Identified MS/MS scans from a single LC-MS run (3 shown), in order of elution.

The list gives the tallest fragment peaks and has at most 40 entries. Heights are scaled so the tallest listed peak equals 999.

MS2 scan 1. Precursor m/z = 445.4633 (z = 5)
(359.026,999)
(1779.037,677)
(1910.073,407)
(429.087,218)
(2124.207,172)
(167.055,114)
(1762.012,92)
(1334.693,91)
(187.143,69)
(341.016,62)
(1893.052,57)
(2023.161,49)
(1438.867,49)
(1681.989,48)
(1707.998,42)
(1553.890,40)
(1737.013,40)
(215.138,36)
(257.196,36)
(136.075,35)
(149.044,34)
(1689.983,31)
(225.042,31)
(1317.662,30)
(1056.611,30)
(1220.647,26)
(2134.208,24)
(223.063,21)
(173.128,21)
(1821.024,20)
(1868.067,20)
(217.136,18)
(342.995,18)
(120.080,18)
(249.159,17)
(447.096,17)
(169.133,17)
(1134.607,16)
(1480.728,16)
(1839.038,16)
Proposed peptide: VTIMPKDIQLARRIRGERA (0.90)
Calculated monoisotopic mass: 2222.2794 Da
Peaks accounted for:
(359.026,999) none
(1779.037,677) y15
(1910.073,407) y16
(429.087,218) none
(2124.207,172) y18
(167.055,114) none
(1762.012,92) y15-17
(1334.693,91) none
(187.143,69) int. TI-28
(341.016,62) none
(1893.052,57) y16-17
(2023.161,49) y17
(1438.867,49) y12
(1681.989,48) y14
(1707.998,42) none
(1553.890,40) y13
(1737.013,40) none
(215.138,36) int. TI
(257.196,36) none
(136.075,35) none
(149.044,34) none
(1689.983,31) none
(225.042,31) none
(1317.662,30) none
(1056.611,30) none
(1220.647,26) none
(2134.208,24) none
(223.063,21) none
(173.128,21) a2
(1821.024,20) none
(1868.067,20) none
(217.136,18) none
(342.995,18) none
(120.080,18) none
(249.159,17) none
(447.096,17) none
(169.133,17) none
(1134.607,16) none
(1480.728,16) none
(1839.038,16) none

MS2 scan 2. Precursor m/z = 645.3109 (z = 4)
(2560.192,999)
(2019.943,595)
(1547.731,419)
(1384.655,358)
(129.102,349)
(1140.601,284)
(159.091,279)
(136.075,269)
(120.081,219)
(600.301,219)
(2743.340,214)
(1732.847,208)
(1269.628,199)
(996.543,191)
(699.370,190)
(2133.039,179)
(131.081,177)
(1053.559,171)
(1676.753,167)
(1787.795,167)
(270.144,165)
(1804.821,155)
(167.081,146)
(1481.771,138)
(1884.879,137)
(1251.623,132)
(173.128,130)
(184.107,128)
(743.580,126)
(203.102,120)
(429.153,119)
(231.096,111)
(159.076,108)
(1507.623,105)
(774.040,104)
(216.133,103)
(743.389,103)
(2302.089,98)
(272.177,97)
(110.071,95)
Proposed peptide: QMWISKQEYDESGPSIVHRKC[Carbamidomethyl] (0.99)
Calculated monoisotopic mass: 2577.2104 Da
Peaks accounted for:
(2560.192,999) none
(2019.943,595) y17
(1547.731,419) y13
(1384.655,358) y12
(129.102,349) none
(1140.601,284) y10
(159.091,279) imm W
(136.075,269) imm Y
(120.081,219) none
(600.301,219) y4
(2743.340,214) none
(1732.847,208) none
(1269.628,199) y11
(996.543,191) y8
(699.370,190) y5
(2133.039,179) y18
(131.081,177) none
(1053.559,171) y9
(1676.753,167) y14
(1787.795,167) y15-17
(270.144,165) none
(1804.821,155) y15
(167.081,146) none
(1481.771,138) none
(1884.879,137) none
(1251.623,132) y11-18
(173.128,130) none
(184.107,128) none
(743.580,126) none
(203.102,120) none
(429.153,119) b3-17
(231.096,111) none
(159.076,108) none
(1507.623,105) b12-18
(774.040,104) none
(216.133,103) int. SK
(743.389,103) none
(2302.089,98) y19-17
(272.177,97) none
(110.071,95) imm H

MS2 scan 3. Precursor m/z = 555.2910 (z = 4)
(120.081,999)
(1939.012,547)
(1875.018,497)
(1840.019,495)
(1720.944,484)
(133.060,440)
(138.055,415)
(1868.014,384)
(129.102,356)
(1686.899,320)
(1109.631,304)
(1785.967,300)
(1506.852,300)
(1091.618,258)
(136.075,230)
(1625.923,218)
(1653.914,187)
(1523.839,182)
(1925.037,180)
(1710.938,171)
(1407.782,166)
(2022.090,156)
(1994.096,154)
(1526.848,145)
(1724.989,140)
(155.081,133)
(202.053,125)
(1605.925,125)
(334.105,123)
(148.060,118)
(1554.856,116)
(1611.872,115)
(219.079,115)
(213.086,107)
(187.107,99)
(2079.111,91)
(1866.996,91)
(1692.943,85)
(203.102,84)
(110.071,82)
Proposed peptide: AM[Oxidation]DVVYALKRQGRTLYGFGG (0.90)
Calculated monoisotopic mass: 2217.1365 Da
Peaks accounted for:
(120.081,999) imm F
(1939.012,547) b17
(1875.018,497) b17-64
(1840.019,495) none
(1720.944,484) none
(133.060,440) y2
(138.055,415) none
(1868.014,384) y17-17
(129.102,356) none
(1686.899,320) y15
(1109.631,304) none
(1785.967,300) y16
(1506.852,300) none
(1091.618,258) none
(136.075,230) imm Y
(1625.923,218) none
(1653.914,187) none
(1523.839,182) y14
(1925.037,180) none
(1710.938,171) none
(1407.782,166) none
(2022.090,156) b18-64
(1994.096,154) none
(1526.848,145) none
(1724.989,140) none
(155.081,133) b2-64
(202.053,125) none
(1605.925,125) none
(334.105,123) b3
(148.060,118) none
(1554.856,116) none
(1611.872,115) none
(219.079,115) b2
(213.086,107) none
(187.107,99) none
(2079.111,91) b19-64
(1866.996,91) none
(1692.943,85) none
(203.102,84) none
(110.071,82) none

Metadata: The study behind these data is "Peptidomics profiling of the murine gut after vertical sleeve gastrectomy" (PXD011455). Sample from Mus musculus. The samples were not digested with a protease. Tandem mass spectra were obtained on Q Exactive.